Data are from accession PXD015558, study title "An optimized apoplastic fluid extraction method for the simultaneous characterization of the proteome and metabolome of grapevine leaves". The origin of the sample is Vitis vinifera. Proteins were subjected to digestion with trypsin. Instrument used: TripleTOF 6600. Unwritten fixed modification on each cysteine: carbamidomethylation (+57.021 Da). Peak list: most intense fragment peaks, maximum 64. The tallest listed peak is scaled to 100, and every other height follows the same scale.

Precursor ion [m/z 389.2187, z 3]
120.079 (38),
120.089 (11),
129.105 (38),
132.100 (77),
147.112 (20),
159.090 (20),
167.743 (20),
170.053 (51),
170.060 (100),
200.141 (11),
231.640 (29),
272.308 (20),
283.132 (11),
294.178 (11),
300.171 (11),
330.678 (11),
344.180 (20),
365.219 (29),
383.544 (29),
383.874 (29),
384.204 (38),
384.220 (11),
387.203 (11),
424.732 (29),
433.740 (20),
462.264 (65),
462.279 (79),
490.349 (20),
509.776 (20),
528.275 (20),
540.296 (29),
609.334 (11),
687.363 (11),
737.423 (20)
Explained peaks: 120.079 F immonium, 129.105 y_1-H2O+, 147.112 y_1+, 159.090 W immonium, 231.640 y_4++, 294.178 y_2+, 300.171 b_2+, 344.180 b_5-NH3++, 365.219 y_3+, 383.544 parent-NH3+++, 383.874 parent-NH3+++ 13C, 384.204 parent-NH3+++ 13C2, 424.732 y_7-H2O++, 433.740 y_7++, 462.264 y_4+, 540.296 b_4-NH3+, 609.334 y_5+, 687.363 b_5-NH3+, 737.423 y_6+
Proposed sequence: WLEKFPAFK
Certainty: 99%
Monoisotopic mass: 1164.6332 Da
Explained intensity: 51%
Backbone bonds with an ion: 7 of 8
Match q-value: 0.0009
Observed mass: 1164.634 Da
Order not fixed by the main ion series: W1-L2